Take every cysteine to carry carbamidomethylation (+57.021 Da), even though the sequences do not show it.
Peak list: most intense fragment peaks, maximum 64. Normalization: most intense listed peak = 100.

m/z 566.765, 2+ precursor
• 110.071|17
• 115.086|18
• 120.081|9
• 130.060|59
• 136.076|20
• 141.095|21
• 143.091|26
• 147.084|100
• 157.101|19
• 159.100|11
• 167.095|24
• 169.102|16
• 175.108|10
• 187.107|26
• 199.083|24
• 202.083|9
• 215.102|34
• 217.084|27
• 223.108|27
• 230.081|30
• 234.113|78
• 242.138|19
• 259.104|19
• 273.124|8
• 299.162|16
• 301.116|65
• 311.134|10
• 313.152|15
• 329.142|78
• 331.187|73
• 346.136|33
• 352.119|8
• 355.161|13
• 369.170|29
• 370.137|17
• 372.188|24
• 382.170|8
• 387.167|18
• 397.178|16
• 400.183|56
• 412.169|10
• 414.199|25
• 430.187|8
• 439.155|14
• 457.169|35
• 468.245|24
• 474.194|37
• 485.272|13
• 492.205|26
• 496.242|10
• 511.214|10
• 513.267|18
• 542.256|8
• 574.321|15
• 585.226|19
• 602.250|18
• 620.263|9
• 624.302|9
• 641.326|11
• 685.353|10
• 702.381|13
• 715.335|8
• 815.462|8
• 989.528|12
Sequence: VDNALQSGNSQ
Assignment confidence: 0.99
Modifications: none
Formula: C44H73N15O20
Share of listed intensity explained: 38%
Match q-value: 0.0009
Measured neutral mass: 1131.515 Da
Specificity: one end was not made by the enzyme
Peaks accounted for:
329.142: b3
301.116: DNA internal
400.183: b4
474.194: y5-H2O
215.102: b2
346.136: SGNS internal
217.084: y2-NH3
492.205: y5
187.107: a2
414.199: DNAL internal
372.188: a4
259.104: SGN internal
513.267: b5
602.250: y6-H2O
485.272: a5
641.326: b6
496.242: b5-NH3
311.134: b3-H2O
620.263: y6
624.302: b6-NH3
382.170: b4-H2O
715.335: y7-H2O

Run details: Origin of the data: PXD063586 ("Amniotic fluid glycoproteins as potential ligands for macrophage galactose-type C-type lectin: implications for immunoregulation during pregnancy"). Source organism: Homo sapiens. Recorded for this sample: material: amniotic fluid. Proteins were proteolysed with trypsin. Acquired on Orbitrap Exploris 480.